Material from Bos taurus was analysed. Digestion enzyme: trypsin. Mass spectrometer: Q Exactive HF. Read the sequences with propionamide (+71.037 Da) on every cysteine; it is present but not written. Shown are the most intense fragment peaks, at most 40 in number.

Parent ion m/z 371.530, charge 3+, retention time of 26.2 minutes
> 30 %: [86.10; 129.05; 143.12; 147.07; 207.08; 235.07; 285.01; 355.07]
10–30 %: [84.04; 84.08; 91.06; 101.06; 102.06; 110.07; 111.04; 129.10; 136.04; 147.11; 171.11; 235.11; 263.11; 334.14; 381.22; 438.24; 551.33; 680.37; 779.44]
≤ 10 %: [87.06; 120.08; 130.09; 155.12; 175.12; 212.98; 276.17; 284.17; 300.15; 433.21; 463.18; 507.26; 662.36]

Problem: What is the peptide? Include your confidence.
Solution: VM[Dioxidation]AVELGPHK
Chance of being right: 0.90

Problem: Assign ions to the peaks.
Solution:
84.04  imm(E-H2O)
84.08  imm(K-NH3)
86.10  imm(L/I)
102.06  imm(E)
110.07  imm(H)
129.10  y1-H2O
130.09  y1-NH3
147.11  y1
235.11  a2
263.11  b2
276.17  y5++
284.17  y2
300.15  int AVE
334.14  b3
381.22  y3
433.21  b4
438.24  y4
463.18  int M[Dioxidation]AVE
507.26  y9++
551.33  y5
662.36  y6-H2O
680.37  y6
779.44  y7

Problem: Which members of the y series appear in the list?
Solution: y1, y2, y3, y4, y5, y6, y7 and y9.